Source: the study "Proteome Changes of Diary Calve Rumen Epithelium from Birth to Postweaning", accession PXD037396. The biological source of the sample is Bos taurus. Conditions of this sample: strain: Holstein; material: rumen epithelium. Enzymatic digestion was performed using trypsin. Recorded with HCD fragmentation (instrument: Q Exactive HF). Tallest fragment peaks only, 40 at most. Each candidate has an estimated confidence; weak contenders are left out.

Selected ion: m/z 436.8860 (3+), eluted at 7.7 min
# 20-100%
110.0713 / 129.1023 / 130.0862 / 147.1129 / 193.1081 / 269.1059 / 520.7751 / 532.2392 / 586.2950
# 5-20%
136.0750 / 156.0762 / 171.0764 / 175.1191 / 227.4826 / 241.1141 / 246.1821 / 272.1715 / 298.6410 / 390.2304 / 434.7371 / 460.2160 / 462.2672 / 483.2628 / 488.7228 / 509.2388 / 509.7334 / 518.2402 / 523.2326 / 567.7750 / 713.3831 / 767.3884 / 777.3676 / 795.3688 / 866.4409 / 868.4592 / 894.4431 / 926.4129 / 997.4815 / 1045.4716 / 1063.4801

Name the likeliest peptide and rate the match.
HMGNRPPEGSVK
Certainty: near certain, 99%
Could also be: nothing close

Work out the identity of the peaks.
{"imm(H)": 110.07, "y1-H2O": 129.10, "y1-NH3": 130.09, "y1": 147.11, "a2": 241.11, "y2": 246.18, "b2": 269.11, "b5^2": 298.64, "y4": 390.23, "b8^2": 460.22, "y9-H2O^2": 483.26, "b9^2": 488.72, "y10^2": 520.78, "b10-H2O^2": 523.23, "b10^2": 532.24, "y11^2": 586.30, "y7": 713.38, "b10-H2O": 1045.47, "b10": 1063.48}

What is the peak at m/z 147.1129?
It is y1 at m/z 147.1129: the last residue (K), charge 1+.